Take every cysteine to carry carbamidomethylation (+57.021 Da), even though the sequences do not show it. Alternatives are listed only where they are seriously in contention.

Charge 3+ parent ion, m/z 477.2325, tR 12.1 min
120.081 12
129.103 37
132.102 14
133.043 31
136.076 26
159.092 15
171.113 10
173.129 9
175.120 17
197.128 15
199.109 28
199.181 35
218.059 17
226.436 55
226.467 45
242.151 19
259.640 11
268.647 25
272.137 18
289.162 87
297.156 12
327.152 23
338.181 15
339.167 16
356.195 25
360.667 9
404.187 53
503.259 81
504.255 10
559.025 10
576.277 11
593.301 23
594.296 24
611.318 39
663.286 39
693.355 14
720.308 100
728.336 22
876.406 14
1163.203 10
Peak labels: y6 at 720.31; y2 at 289.16; y4 at 503.26; y3 at 404.19; y5 at 663.29; b6 at 611.32; immonium C(cam) at 133.04; internal PT at 199.11; b3 at 356.20; b6-NH3 at 594.30; b6-H2O at 593.30; b2 at 242.15; y2-NH3 at 272.14; y1 at 175.12; internal GC at 218.06; b3-NH3 at 339.17; b3-H2O at 338.18; b7-NH3 at 693.36; y8 at 876.41; internal PT-CO at 171.11
Peptide matches:
  QLNPTGVGCVDNR (confident)
PTMs: only the fixed ones
Precursor error: -1.6 ppm
Explained intensity: 62%
Cleavages seen: 10 of 12
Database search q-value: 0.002
Species: Homo sapiens
Neutral mass: 1428.676 Da
Cleavage: one end was not made by the enzyme
Stretches of unproven order: Q1-L2, P4-T5

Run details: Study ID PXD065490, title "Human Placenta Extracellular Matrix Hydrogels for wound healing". Biological source: Homo sapiens. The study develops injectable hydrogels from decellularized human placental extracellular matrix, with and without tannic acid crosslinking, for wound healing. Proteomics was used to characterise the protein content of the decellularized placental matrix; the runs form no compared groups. Conditions of this sample: material: decellularized placental extracellular matrix. Protein cleavage by trypsin. Tandem mass spectra were obtained on Orbitrap Exploris 480.